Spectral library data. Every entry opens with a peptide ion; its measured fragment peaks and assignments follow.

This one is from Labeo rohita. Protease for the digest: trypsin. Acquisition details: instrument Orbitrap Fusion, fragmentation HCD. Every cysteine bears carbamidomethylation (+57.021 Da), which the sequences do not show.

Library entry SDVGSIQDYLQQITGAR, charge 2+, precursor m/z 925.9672
Mz: 1549.775 rel: 15 ion: y14
Mz: 1492.778 rel: 11 ion: y13
Mz: 1405.726 rel: 23 ion: y12
Mz: 1292.651 rel: 100 ion: y11
Mz: 1276.620 rel: 14
Mz: 1275.632 rel: 22 ion: y11-NH3
Mz: 1232.541 rel: 11
Mz: 1164.593 rel: 84 ion: y10
Mz: 1049.568 rel: 50 ion: y9
Mz: 996.429 rel: 9
Mz: 983.390 rel: 11
Mz: 976.447 rel: 9
Mz: 947.406 rel: 15 ion: b9-H2O
Mz: 897.866 rel: 11
Mz: 886.504 rel: 42 ion: y8
Mz: 773.421 rel: 51 ion: y7
Mz: 671.283 rel: 17
Mz: 657.268 rel: 18
Mz: 645.364 rel: 35 ion: y6
Mz: 600.250 rel: 25
Mz: 586.231 rel: 30
Mz: 541.259 rel: 26 ion: b6-H2O
Mz: 531.273 rel: 9
Mz: 529.210 rel: 29
Mz: 517.307 rel: 26 ion: y5
Mz: 515.194 rel: 17
Mz: 513.264 rel: 11
Mz: 446.186 rel: 26 ion: b5
Mz: 428.175 rel: 26 ion: b5-H2O
Mz: 416.127 rel: 36
Mz: 404.222 rel: 52 ion: y4
Mz: 402.112 rel: 18
Mz: 359.153 rel: 12 ion: b4
Mz: 343.206 rel: 14
Mz: 303.176 rel: 30 ion: y3
Mz: 287.086 rel: 11
Mz: 259.091 rel: 13
Mz: 203.065 rel: 13 ion: b2
Mz: 175.117 rel: 20 ion: y1
Mz: 173.476 rel: 37
Confidence: very high